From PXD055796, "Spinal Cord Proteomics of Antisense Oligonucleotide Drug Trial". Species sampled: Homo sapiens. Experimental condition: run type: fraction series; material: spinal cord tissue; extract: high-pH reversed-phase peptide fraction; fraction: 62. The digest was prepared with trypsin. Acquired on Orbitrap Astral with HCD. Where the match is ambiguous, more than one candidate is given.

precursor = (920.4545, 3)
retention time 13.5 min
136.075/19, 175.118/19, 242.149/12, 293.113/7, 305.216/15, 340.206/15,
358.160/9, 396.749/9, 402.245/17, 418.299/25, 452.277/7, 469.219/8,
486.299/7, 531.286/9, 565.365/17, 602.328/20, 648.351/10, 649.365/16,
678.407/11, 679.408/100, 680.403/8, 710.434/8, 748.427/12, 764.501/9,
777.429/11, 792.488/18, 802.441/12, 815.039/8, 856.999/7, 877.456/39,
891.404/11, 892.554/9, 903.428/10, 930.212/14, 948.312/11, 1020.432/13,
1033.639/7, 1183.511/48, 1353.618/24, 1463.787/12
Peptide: (tmtpro)-IFNIQLEDEGIYEC(cam)EAENIR - 0.99
Elemental formula: C114[13C]7H188N28[15N]2O41S
Mass error: -1.0 ppm
Intensity explained: 64%
Bonds covered: 14 of 19
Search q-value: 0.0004
Source protein: Contactin-1 (CNTN1, Q12860)
Protein positions: 297-316
Organism: Homo sapiens
Observed mass: 2758.342 Da
Order not shown by the fragments: Q5-L6, E7-E9, C14-E15, N18-I19
Matched peaks:
mz,ion
136.08,Imm-Y
175.12,y1
242.15,internal IQ
293.11,internal YE
305.22,cleaved tag
358.16,internal LED
402.25,y3
418.30,b1
531.29,y4
565.37,b2
602.33,y5
679.41,b3
764.50,a4
792.49,b4
891.40,y7
1020.43,y8
1033.64,b6
1183.51,y9
1353.62,y11
1463.79,b10